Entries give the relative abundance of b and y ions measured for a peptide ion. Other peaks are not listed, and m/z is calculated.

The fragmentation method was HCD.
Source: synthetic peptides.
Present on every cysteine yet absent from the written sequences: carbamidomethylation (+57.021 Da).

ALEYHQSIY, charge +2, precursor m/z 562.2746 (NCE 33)
182.081, 100.0 (y1)
185.128, 35.0 (b2)
295.165, 7.0 (y2)
314.171, 7.0 (b3)
415.196, 3.0 (b7++)
510.256, 3.0 (y4)
614.293, 19.0 (b5)
647.315, 12.0 (y5)
742.352, 28.0 (b6)
810.378, 5.0 (y6)
829.384, 69.0 (b7)
939.421, 15.0 (y7)
942.468, 12.0 (b8)

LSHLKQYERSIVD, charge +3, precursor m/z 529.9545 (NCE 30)
134.045, 38.0 (y1)
201.123, 12.0 (b2)
233.113, 14.0 (y2)
295.169, 5.0 (y5++)
338.182, 15.0 (b3)
354.214, 5.0 (b6++)
451.266, 5.0 (b4)
505.251, 8.0 (y8++)
569.299, 9.0 (y9++)
578.317, 24.0 (b9++)
589.330, 8.0 (y5)
621.833, 37.0 (b10++)
625.841, 12.0 (y10++)
678.375, 100.0 (b11++)
694.370, 20.0 (y11++)
718.373, 8.0 (y6)
727.909, 40.0 (b12++)
737.886, 18.0 (y12++)
881.436, 13.0 (y7)

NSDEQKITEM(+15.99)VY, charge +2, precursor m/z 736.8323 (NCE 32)
182.081, 69.0 (y1)
202.082, 100.0 (b2)
281.150, 64.0 (y2)
317.109, 27.0 (b3)
428.185, 16.0 (y3)
446.152, 36.0 (b4)
458.722, 11.0 (b8++)
523.243, 19.0 (b9++)
574.210, 35.0 (b5)
596.761, 27.0 (b10++)
658.275, 4.0 (y5)
702.305, 20.0 (b6)
815.389, 61.0 (b7)
899.454, 21.0 (y7)
916.437, 29.0 (b8)
1045.480, 56.0 (b9)
1156.555, 5.0 (y9)
1192.515, 36.0 (b10)
1271.582, 11.0 (y10)
1291.583, 7.0 (b11)

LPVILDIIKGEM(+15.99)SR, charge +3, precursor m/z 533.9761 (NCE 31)
175.119, 1.1 (y1)
211.144, 17.6 (b2)
310.213, 22.0 (b3)
362.176, 12.1 (y6++)
409.186, 3.3 (y3)
418.718, 4.4 (y7++)
423.297, 6.6 (b4)
532.774, 16.5 (y9++)
538.229, 2.2 (y4)
589.316, 42.8 (y10++)
595.250, 45.0 (y5)
645.858, 100.0 (y11++)
651.408, 15.4 (b6)
695.392, 62.6 (y12++)
723.345, 26.4 (y6)
743.919, 37.4 (y13++)
764.492, 4.4 (b7)
836.429, 13.2 (y7)
949.514, 3.3 (y8)
1064.541, 8.8 (y9)
1177.625, 5.5 (y10)
1290.709, 1.1 (y11)

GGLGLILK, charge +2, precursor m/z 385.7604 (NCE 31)
115.050, 10.0 (b2)
147.113, 26.0 (y1)
228.134, 6.0 (b3)
260.197, 47.0 (y2)
285.156, 4.0 (b4)
328.739, 4.0 (y6++)
373.281, 14.0 (y3)
398.240, 3.0 (b5)
486.365, 10.0 (y4)
543.386, 100.0 (y5)
656.471, 11.0 (y6)

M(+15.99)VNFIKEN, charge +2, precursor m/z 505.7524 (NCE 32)
133.061, 17.0 (y1)
247.111, 39.0 (b2)
361.154, 19.0 (b3)
375.204, 33.0 (b6++)
390.198, 100.0 (y3)
503.282, 42.0 (y4)
508.222, 16.0 (b4)
650.351, 21.0 (y5)
764.394, 44.0 (y6)
863.462, 8.0 (y7)
878.444, 5.0 (b7)

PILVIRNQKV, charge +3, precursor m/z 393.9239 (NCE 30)
118.086, 20.0 (y1)
211.144, 79.0 (b2)
246.181, 14.0 (y2)
324.228, 32.0 (b3)
379.238, 29.0 (y6++)
423.297, 13.0 (b4)
428.772, 32.0 (y7++)
485.314, 100.0 (y8++)
541.856, 36.0 (y9++)
757.468, 88.0 (y6)
856.536, 67.0 (y7)
969.620, 14.0 (y8)

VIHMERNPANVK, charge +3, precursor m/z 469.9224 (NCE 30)
147.113, 11.0 (y1)
213.160, 6.0 (b2)
246.181, 4.0 (y2)
264.661, 1.0 (y5++)
350.219, 7.0 (b3)
360.224, 2.0 (y3)
383.705, 1.0 (b6++)
399.733, 2.0 (y7++)
440.727, 2.0 (b7++)
464.254, 6.0 (y8++)
489.253, 1.0 (b8++)
524.771, 4.0 (b9++)
528.314, 4.0 (y5)
529.774, 31.0 (y9++)
581.793, 11.0 (b10++)
598.304, 100.0 (y10++)
642.357, 1.0 (y6)
654.846, 14.0 (y11++)
880.446, 1.0 (b7)
927.501, 2.0 (y8)
1058.541, 4.0 (y9)
1162.579, 2.0 (b10)